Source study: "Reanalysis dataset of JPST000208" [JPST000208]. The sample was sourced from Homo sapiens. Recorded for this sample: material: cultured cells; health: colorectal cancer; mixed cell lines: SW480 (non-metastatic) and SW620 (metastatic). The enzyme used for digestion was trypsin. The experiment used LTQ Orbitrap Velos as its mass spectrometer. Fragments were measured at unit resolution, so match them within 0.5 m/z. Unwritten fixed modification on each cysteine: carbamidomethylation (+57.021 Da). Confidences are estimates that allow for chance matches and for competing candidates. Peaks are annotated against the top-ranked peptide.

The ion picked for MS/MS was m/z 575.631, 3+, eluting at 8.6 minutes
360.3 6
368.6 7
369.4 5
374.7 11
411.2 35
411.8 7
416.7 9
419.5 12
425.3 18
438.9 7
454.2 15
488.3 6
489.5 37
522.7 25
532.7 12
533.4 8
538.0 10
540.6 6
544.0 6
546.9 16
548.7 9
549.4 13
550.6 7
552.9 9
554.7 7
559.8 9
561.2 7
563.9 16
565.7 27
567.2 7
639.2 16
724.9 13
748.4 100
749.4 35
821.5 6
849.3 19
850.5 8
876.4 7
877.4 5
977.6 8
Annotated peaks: 360.3 (y(3)) | 488.3 (y(4)) | 748.4 (y(6)) | 374.7 (y(6)^2) | 876.4 (y(7)) | 438.9 (y(7)^2) | 544.0 (y(9)^2) | 454.2 (b(3)) | 639.2 (b(5)) | 368.6 (b(6)^2) | 849.3 (b(7)) | 425.3 (b(7)^2) | 977.6 (b(8)) | 489.5 (b(8)^2) | 538.0 (b(9)^2) | 749.4 (y(6)+i) | 850.5 (b(7)+i)
ID: RCHQGPIKPYQQGR
Conf.: 0.99
Other possibilities: none
Mods: only the fixed ones
Calculated mass: 1723.8689 Da
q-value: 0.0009
Source protein: Nuclear pore complex protein Nup153 (NUP153, P49790)
Species: Homo sapiens
Observed mass: 1723.871 Da